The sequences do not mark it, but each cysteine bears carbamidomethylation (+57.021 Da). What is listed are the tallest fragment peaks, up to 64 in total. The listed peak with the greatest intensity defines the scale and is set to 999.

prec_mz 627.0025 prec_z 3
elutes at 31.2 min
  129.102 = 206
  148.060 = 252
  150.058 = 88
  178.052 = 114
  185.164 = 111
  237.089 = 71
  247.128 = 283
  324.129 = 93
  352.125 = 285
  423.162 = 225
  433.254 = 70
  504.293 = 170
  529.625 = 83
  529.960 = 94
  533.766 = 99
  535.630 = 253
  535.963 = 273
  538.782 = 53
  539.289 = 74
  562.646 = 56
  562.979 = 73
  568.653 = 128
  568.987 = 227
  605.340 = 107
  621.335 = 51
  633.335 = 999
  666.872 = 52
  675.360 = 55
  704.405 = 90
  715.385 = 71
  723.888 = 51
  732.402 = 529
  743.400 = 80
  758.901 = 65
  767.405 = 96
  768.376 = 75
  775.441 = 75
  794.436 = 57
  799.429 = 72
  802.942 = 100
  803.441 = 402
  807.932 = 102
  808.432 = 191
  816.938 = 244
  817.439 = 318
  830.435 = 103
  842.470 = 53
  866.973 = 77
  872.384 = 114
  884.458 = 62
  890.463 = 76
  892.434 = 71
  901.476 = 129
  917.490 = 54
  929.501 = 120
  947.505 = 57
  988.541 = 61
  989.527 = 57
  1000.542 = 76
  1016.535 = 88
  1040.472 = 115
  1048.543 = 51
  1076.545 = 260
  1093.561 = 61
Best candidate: RYLAEVASGEKKNSVVE [99%]
Formula: C81H135N23O28
Theoretical neutral mass: 1877.9847 Da
Share of listed intensity explained: 52%
Bond coverage: 14 of 16
From protein: 14-3-3 protein eta (YWHAH, Q04917)
Location: 132-148
Organism: Homo sapiens
Measured neutral mass: 1877.986 Da
Residues whose order the peaks leave open: R1-L3
Assignments:
148.060	y1
247.128	y2
433.254	b3
504.293	b4
605.340	a5
633.335	b5
666.872	b12++
675.360	y6
704.405	a6
715.385	b6-NH3
723.888	b13++
732.402	b6
767.405	b14++
775.441	a7
803.441	b7
807.932	b15-H2O++
808.432	b15-NH3++
816.938	b15++
817.439	b15++ iso1
890.463	b8
947.505	b9
989.527	y9
1048.543	a10
1076.545	b10

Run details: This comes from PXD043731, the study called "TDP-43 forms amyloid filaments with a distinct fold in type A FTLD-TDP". The sample was prepared from Homo sapiens. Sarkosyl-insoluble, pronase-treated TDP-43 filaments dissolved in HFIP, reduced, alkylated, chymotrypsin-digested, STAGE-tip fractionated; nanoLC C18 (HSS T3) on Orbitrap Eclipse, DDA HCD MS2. The enzyme used for digestion was chymotrypsin. Spectra were recorded on Orbitrap Eclipse using HCD fragmentation.